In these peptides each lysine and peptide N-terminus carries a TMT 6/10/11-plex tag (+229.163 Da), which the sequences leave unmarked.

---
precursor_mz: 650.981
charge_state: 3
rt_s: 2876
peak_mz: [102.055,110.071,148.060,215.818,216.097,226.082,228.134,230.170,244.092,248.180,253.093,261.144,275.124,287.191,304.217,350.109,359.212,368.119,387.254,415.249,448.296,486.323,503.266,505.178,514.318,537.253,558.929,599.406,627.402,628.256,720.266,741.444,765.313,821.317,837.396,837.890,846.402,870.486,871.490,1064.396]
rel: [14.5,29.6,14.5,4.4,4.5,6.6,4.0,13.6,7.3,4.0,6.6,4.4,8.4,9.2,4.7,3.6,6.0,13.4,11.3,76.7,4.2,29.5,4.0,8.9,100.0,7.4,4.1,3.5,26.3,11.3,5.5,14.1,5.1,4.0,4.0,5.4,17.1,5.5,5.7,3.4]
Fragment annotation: y1 at 148.060, y2 at 261.144, y5 at 628.256, y6 at 765.313, b1 at 287.191, b2 at 415.249, b3 at 514.318, b4 at 627.402, b5 at 741.444, b6 at 870.486, a2 at 387.254, a3 at 486.323, a4 at 599.406, internal-SQ at 216.097, internal-NE-H2O at 226.082, internal-QV at 228.134, internal-NE at 244.092, internal-HD at 253.093, internal-HH at 275.124, internal-HDD at 368.119, internal-HHDD at 505.178, imm(E) at 102.055, imm(H) at 110.071, cleaved tag at 230.170, b6 isotope at 871.490
Best hit: GQVINETSQHHDDLE [secure, 99%]
Calculated mass: 1949.9282 Da | Organism: Homo sapiens | Neutral mass: 1949.921 Da

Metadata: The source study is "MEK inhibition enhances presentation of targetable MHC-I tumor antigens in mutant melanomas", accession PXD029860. Taxonomy: Homo sapiens. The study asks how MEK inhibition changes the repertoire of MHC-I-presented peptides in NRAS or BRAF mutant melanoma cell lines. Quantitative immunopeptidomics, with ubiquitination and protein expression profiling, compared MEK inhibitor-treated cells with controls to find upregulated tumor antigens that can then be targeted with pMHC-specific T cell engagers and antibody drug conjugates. Experimental condition: strain: IPC-298; material: melanoma cells. Digestion was done with trypsin. Data were collected with HCD fragmentation on Orbitrap Exploris 480.